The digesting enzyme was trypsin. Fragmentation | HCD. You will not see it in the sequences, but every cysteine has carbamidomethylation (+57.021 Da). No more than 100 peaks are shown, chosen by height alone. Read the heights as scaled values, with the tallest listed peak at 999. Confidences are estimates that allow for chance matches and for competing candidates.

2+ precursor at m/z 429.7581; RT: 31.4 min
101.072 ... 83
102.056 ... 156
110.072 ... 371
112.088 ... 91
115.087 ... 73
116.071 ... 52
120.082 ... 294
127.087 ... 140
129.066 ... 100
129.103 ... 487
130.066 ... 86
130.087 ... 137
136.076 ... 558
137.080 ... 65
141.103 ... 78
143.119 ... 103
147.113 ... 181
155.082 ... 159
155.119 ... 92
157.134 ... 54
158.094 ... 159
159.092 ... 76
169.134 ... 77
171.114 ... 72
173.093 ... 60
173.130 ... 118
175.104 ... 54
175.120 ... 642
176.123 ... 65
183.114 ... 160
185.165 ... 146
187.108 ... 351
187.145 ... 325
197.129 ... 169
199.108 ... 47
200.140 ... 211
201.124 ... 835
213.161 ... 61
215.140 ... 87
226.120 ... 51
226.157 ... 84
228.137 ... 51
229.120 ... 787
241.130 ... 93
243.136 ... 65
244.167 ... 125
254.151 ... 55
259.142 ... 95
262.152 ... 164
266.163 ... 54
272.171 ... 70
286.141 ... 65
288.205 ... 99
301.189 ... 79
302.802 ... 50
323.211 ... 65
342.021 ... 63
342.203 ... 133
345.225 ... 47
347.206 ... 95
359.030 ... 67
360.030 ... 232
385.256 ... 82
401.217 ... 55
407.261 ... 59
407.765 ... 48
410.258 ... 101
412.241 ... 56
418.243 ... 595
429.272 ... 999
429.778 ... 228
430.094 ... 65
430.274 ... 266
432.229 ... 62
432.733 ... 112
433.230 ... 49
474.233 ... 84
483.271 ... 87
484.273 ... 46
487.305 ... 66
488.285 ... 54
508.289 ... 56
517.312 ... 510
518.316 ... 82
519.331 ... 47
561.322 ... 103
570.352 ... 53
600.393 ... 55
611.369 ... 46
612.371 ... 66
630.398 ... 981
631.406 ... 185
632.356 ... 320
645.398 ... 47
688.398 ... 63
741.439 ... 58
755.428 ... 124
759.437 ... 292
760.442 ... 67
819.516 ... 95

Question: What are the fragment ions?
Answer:
175.120 y1 +R
347.206 y3 +AT
418.243 y4 +A
517.312 y5 +V
630.398 y6 +L
759.437 y7 +E
229.120 b2 +VE
342.203 b3 +L
158.094 y1-NH3
259.142 y2-NH3
401.217 y4-NH3
201.124 a2
102.056 imm(E)
112.088 imm(R-NH3)
176.123 y1+i
518.316 y5+i
631.406 y6+i
760.442 y7+i

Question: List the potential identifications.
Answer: VELVAATR
Match probability: 0.99